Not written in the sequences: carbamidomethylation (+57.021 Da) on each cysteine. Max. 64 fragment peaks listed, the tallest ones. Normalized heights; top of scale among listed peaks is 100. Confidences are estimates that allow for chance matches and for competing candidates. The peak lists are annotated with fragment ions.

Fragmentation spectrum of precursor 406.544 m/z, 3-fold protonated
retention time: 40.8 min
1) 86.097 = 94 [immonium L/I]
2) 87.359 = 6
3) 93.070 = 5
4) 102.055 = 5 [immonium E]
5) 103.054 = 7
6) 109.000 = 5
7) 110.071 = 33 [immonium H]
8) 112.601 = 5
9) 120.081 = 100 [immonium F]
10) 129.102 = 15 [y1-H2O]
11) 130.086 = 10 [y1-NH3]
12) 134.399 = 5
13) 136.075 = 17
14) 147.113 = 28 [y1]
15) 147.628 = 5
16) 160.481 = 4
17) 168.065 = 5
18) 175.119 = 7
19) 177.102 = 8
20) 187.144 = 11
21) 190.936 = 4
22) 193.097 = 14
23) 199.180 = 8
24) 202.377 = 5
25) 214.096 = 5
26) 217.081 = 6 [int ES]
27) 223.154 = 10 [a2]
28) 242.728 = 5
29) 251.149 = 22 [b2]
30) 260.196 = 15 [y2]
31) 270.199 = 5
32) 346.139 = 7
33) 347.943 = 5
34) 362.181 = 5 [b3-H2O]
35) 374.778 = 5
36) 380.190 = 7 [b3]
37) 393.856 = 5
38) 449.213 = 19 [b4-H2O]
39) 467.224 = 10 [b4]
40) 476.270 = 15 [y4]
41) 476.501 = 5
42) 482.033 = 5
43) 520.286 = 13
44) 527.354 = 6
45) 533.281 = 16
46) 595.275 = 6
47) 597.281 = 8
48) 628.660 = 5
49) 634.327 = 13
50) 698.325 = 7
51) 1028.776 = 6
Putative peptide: HLESAGFSELK 0.99
Calculated mass: 1216.6088 Da
Matched intensity: 62%
Bonds covered: 6 of 10
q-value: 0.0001
From protein: Thiol methyltransferase 1A (TMT1A, A0A671XVH7)
Position in protein: 210-220
Organism: Sparus aurata
Measured neutral mass: 1216.610 Da

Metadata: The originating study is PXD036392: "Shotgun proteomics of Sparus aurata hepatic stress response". The sample under study is from Sparus aurata. Digested with trypsin. The measurements were made on Q Exactive.